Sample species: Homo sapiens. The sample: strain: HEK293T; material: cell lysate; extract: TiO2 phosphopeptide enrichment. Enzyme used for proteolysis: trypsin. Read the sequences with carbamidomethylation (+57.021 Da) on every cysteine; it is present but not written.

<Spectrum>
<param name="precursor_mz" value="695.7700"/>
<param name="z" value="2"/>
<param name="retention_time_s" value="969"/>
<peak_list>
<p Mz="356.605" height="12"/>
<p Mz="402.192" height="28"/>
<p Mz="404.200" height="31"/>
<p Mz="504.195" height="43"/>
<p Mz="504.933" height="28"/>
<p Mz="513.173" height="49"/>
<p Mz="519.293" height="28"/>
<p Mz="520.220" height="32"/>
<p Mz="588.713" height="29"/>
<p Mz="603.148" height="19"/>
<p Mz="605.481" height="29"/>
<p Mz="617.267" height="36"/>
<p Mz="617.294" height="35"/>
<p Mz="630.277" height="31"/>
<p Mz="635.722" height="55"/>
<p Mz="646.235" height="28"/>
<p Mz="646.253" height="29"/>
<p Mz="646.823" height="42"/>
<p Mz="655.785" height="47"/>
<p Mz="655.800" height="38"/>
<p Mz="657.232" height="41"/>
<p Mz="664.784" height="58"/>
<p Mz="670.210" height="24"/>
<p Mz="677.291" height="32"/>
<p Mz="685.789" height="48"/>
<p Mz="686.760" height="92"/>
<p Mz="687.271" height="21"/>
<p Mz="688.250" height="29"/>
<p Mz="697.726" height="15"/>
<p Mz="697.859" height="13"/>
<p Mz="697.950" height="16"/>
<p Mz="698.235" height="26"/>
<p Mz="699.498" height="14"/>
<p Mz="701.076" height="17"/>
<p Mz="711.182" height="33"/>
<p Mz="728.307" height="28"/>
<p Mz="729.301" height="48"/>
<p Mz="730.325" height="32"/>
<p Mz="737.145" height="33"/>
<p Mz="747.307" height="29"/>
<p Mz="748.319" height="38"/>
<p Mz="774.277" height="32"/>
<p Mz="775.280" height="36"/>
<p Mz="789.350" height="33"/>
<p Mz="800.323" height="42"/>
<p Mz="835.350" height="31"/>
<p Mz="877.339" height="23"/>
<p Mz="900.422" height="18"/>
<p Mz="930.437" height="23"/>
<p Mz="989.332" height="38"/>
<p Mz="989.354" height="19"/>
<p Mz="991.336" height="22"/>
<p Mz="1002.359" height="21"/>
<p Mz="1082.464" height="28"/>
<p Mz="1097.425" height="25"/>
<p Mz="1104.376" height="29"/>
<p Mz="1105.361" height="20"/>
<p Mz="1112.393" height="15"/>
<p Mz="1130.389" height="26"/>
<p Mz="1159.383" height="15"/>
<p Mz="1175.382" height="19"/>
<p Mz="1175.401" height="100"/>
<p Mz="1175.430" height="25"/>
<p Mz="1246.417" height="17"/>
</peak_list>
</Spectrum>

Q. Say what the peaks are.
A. y3+ at 504.195, y4+ at 617.267, y6+ at 989.332, y7+ at 1104.376, y8+ at 1175.401, b4+ at 402.192, b6+ at 774.277, b8+ at 1130.389, y5-H2O+ at 728.307, b8-H2O+ at 1112.393, precursor-H2O++ at 686.760

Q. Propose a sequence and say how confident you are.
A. SKADY[+79.9663]ELY[+79.9663]NK
How sure: almost certain

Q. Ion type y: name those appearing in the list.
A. y3, y4, y6, y7 and y8.